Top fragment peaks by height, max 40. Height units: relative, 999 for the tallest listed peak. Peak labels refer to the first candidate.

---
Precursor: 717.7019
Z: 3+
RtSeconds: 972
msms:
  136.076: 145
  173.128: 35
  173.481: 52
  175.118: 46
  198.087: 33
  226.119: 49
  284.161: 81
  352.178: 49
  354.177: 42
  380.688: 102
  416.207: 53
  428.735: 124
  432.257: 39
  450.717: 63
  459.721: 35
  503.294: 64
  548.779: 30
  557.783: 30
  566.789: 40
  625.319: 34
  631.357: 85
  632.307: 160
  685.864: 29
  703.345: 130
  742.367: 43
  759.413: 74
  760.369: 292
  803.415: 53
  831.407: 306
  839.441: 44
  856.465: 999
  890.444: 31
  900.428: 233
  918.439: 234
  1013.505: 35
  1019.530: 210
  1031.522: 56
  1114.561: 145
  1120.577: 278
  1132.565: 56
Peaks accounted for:
y1 +R: 175.118
y4 +GTV: 432.257
y5 +A: 503.294
y6 +Q: 631.357
y7 +Q: 759.413
y8 +P: 856.465
y8 2+: 428.735
y9 +Y: 1019.530
y10 +T: 1120.577
b4: 632.307
b5 +A: 703.345
b6 +G: 760.369
b7 +A: 831.407
b8 +S: 918.439
b9 +L: 1031.522
b10 +T: 1132.565
y8-NH3: 839.441
b8-H2O: 900.428
b9-H2O: 1013.505
b10-H2O: 1114.561
a7: 803.415
a8: 890.444
int PQ: 226.119
int PQQ: 354.177
immonium Y: 136.076
Sequence: [TMT6plex]-ESADAGASLTYPQQAGTVR 99%
Mods: a TMT 6/10/11-plex tag on the N-terminus | Molecular formula: C88[13C]4H148N25[15N]O33 | Monoisotopic mass: 2150.0807 Da | Error: +1.5 ppm | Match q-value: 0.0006 | Protein: Eukaryotic translation initiation factor 5A (CHLRE_02g097400v5, A8I297) | Taxon: Chlamydomonas reinhardtii | Order not shown by the fragments: E1-D4, G16-V18

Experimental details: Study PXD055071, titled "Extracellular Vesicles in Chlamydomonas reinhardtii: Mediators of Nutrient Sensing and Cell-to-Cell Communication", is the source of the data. The sample material stems from Chlamydomonas reinhardtii. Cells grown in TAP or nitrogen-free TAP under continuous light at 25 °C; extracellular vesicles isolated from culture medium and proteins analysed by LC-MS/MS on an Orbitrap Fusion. Experimental condition: material: extracellular vesicles from culture medium. The peptides come from proteins digested with trypsin. Precursors were fragmented using HCD; instrument: Orbitrap Fusion.